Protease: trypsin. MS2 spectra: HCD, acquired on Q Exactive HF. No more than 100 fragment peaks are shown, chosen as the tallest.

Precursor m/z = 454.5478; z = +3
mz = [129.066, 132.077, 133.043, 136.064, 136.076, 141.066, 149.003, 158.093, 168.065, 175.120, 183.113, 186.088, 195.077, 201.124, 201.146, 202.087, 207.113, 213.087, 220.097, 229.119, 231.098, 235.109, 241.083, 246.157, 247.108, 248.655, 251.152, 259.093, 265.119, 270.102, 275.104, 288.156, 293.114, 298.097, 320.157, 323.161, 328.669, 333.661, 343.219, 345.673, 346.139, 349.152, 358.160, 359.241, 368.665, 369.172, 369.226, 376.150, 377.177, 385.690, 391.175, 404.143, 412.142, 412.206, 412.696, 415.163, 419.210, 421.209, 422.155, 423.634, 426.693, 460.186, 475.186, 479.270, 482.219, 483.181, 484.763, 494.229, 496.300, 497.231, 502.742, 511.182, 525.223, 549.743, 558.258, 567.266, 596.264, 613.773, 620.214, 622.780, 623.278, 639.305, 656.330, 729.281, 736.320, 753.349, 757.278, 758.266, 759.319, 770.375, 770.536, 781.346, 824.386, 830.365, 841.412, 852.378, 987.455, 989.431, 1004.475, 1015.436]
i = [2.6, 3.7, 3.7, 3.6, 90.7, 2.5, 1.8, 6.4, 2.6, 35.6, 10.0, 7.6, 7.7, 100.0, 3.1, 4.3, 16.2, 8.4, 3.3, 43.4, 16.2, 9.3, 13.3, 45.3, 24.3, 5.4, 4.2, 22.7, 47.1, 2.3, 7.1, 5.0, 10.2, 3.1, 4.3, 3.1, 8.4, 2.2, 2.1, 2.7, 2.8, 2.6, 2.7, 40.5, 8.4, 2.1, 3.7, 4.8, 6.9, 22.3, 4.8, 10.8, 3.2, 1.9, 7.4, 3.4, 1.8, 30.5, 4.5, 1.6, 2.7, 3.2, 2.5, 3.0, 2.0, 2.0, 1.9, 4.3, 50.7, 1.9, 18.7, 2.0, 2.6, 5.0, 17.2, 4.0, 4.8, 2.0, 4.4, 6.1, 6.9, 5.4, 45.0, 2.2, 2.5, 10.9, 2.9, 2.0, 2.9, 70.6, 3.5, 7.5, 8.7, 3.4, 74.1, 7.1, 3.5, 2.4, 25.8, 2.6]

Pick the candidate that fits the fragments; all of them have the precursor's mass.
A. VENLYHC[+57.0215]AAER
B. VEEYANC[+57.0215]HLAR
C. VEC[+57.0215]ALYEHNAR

B, which is VEEYANC[+57.0215]HLAR. How many b and y ions match? 5 for A, 16 for B and 6 for C.

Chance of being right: 99%
Fragment annotation:
  133.043 Imm-C(cam)
  136.076 Imm-Y
  158.093 y1-17
  175.120 y1
  186.088 AN internal
  201.124 a2
  207.113 YA-28 internal
  229.119 b2
  231.098 EE-28 internal
  235.109 YA internal
  241.083 EE-18 internal
  246.157 y2
  248.655 y4(2+)
  251.152 HL internal
  259.093 EE internal
  265.119 EY-28 internal
  270.102 C[+57.0215]H-28 internal
  275.104 EY-18 internal
  293.114 EY internal
  298.097 C[+57.0215]H internal
  320.157 y5-17(2+)
  328.669 y5(2+)
  349.152 YAN internal
  358.160 b3
  359.241 y3
  377.177 y6-17(2+)
  385.690 y6(2+)
  404.143 EEY-18 internal
  412.142 NC[+57.0215]H internal
  412.696 y7-17(2+)
  421.209 y7(2+)
  422.155 EEY internal
  479.270 y4-17
  482.219 C[+57.0215]HLA internal
  483.181 ANC[+57.0215]H internal
  494.229 y8-17(2+)
  496.300 y4
  502.742 y8(2+)
  525.223 NC[+57.0215]HL internal
  549.743 b9-18(2+)
  558.258 y9-18(2+)
  567.266 y9(2+)
  622.780 y10-18(2+)
  623.278 y10-18(2+) 13C
  639.305 y5-17
  656.330 y5
  753.349 y6-17
  770.375 y6
  824.386 y7-17
  841.412 y7
  987.455 y8-17
  1004.475 y8